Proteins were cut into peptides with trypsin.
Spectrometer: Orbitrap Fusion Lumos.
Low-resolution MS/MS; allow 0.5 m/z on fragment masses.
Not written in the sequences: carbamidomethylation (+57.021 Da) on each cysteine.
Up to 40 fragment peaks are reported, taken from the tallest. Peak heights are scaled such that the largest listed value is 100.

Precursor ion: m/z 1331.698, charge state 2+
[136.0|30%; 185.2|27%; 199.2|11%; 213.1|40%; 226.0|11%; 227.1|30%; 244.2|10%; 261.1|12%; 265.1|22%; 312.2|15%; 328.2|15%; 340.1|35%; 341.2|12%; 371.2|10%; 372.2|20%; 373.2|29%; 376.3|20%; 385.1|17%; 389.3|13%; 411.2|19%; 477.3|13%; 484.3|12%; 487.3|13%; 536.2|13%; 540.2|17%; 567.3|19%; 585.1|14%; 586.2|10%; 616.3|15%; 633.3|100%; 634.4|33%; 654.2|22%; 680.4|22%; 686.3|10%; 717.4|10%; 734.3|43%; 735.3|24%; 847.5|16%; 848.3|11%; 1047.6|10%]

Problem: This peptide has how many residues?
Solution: Its length is 23 residues.

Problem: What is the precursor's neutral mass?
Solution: From (m/z − 1.00728) × 2 we get 2661.381 Da.

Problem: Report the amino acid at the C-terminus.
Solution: Residue: lysine (K).

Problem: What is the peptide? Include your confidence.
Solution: VLYTPEIAENPQM[+15.9949]LSLLTPFQNK
Est. probability: 99%
Competing matches: none

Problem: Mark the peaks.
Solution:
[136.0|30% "immonium Y"; 185.2|27% "a2"; 199.2|11% "?"; 213.1|40% "b2"; 226.0|11% "?"; 227.1|30% "?"; 244.2|10% "y2-17"; 261.1|12% "y2"; 265.1|22% "?"; 312.2|15% "?"; 328.2|15% "?"; 340.1|35% "?"; 341.2|12% "?"; 371.2|10% "y3-18"; 372.2|20% "y3-17"; 373.2|29% "?"; 376.3|20% "b3"; 385.1|17% "?"; 389.3|13% "y3"; 411.2|19% "?"; 477.3|13% "b4"; 484.3|12% "?"; 487.3|13% "?"; 536.2|13% "y4"; 540.2|17% "?"; 567.3|19% "?"; 585.1|14% "?"; 586.2|10% "?"; 616.3|15% "y5-17"; 633.3|100% "y5"; 634.4|33% "y5 iso1"; 654.2|22% "?"; 680.4|22% "?"; 686.3|10% "?"; 717.4|10% "y6-17"; 734.3|43% "y6"; 735.3|24% "y6 iso1"; 847.5|16% "y7"; 848.3|11% "y7 iso1"; 1047.6|10% "y9"]

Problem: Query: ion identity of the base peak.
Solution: The m/z 633.3 peak is y5, meaning the last 5 residues (PFQNK), charge 1+.